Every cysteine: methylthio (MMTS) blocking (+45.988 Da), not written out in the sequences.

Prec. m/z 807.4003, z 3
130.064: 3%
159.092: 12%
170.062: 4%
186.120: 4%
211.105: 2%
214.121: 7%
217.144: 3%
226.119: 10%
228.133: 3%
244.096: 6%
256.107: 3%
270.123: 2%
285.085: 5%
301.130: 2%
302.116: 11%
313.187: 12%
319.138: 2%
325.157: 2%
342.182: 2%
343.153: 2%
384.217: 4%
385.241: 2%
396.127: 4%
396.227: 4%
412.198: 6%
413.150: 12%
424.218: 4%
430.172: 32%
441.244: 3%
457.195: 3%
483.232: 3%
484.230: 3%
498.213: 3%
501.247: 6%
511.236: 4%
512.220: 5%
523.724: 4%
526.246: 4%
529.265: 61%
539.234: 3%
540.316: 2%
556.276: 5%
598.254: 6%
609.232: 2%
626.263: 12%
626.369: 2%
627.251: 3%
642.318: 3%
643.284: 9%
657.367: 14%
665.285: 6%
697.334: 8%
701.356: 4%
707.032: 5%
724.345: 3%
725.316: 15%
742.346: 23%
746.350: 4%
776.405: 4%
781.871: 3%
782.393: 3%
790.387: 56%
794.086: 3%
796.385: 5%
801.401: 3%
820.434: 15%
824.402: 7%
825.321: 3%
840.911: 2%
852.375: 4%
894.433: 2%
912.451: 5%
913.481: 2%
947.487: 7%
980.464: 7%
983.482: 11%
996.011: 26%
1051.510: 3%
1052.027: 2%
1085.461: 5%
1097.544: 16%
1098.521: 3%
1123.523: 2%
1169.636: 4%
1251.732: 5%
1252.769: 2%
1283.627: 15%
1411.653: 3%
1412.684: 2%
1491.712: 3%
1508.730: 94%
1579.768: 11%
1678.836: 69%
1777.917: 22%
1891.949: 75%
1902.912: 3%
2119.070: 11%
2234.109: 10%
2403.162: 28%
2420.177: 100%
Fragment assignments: 529.265 y4, 657.367 y5 +K, 820.434 y6 +Y, 983.482 y7 +Y, 1097.544 y8 +N, 1283.627 y9 +W, 642.318 y9++, 1411.653 y10 +Q, 1508.730 y11 +P, 1579.768 y12 +A, 790.387 y12++, 1678.836 y13 +V, 1777.917 y14 +V, 996.011 y16++ +VN, 2119.070 y17 +Q, 707.032 y17+++, 2234.109 y18 +D, 302.116 b2 +WD, 430.172 b3 +Q, 643.284 b5 +VN, 742.346 b6 +V, 912.451 b8 +VA, 1891.949 b15, 1123.523 b18++ +PQE, 697.334 y10-H2O++, 1491.712 y11-NH3, 746.350 y11-NH3++, 781.871 y12-NH3++, 1051.510 y17-NH3++, 413.150 b3-NH3, 511.236 b4-H2O, 512.220 b4-NH3, 626.263 b5-NH3, 724.345 b6-H2O, 725.316 b6-NH3, 824.402 b7-NH3, 894.433 b8-H2O, 801.401 precursor-H2O+++, 2420.177 precursor, 186.120 internal-VN-CO, 214.121 internal-VN, 226.119 internal-PQ, 228.133 internal-QV, 244.096 internal-DQ, 301.130 internal-WN, 313.187 internal-VNV, 342.182 internal-QVN, 396.227 internal-VAPQ, 412.198 internal-PQW, 441.244 internal-QVNV, 483.232 internal-APQW, 526.246 internal-PQWN, 627.251 internal-WNYY, 852.375 internal-PQWNYY, 159.092 Imm-W, 1052.027 y17-NH3++ iso1
First choice: WDQVNVVAPQWNYYKPQER [very high]
Precursor error: +3.4 ppm; Intensity explained: 83%; Bond coverage: 15 of 18; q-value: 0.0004; Source protein: Probable eukaryotic initiation factor 4A (Tb08.29O9.160, Q580H2); Location: 29-47; Species: Trypanosoma brucei; Measured neutral mass: 2419.179 Da; Order not shown by the fragments: V4-N5, P16-E18

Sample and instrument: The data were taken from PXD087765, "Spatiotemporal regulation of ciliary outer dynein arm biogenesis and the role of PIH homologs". The sample comes from Trypanosoma brucei. The study examines how PIH proteins, acting as cytoplasmic assembly factors, contribute to outer dynein arm assembly in Trypanosoma brucei. Proximity labelling (BioID) of four PIH proteins was performed, and cytosolic outer dynein arm complexes were pulled down via YFP-tagged intermediate chain IC1 from wild-type and PIH1D1 RNAi-depleted cells (72 h induction) to identify interactors. Digestion protease: trypsin. Recorded on TripleTOF 5600.